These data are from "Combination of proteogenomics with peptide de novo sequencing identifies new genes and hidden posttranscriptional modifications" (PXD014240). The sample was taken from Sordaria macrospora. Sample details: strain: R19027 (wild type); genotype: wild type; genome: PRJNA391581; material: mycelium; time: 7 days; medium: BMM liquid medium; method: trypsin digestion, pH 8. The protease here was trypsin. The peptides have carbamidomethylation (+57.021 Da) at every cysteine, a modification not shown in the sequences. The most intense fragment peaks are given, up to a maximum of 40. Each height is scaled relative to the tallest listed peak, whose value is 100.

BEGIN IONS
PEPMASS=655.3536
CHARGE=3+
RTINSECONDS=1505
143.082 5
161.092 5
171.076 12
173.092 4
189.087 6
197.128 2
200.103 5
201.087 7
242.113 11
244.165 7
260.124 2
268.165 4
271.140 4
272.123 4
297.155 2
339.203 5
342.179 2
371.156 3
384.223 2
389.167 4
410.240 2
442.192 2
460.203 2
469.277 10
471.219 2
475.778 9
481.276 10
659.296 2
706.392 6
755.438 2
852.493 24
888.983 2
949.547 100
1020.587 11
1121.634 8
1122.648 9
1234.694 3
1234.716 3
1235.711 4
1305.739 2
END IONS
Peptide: STAEAQAALTAPPSAKPQPK, confident, 99%
Modifications: none
Formula: C85H142N24O29
Backbone bonds with an ion: 13 of 19
Taxon: Sordaria macrospora
Termini: one end was not made by the enzyme
Assignments: y9 = 949.547 | y8 = 852.493 | b2-H2O = 171.076 | b3-H2O = 242.113 | y10 = 1020.587 | y4 = 469.277 | internal-PPSAK = 481.276 | y11 = 1121.634 | internal-AE = 201.087 | y2 = 244.165 | b2 = 189.087 | internal-AA = 143.082 | a2 = 161.092 | internal-AQ = 200.103 | b4 = 389.167 | internal-AQA = 271.140 | internal-TA = 173.092 | y12 isotope = 1235.711 | internal-AEA = 272.123 | y12 = 1234.716 | b4-H2O = 371.156 | internal-AQAA = 342.179 | y7 = 755.438 | b7 = 659.296 | internal-QAAL = 384.223 | b5 = 460.203 | b5-H2O = 442.192 | b3 = 260.124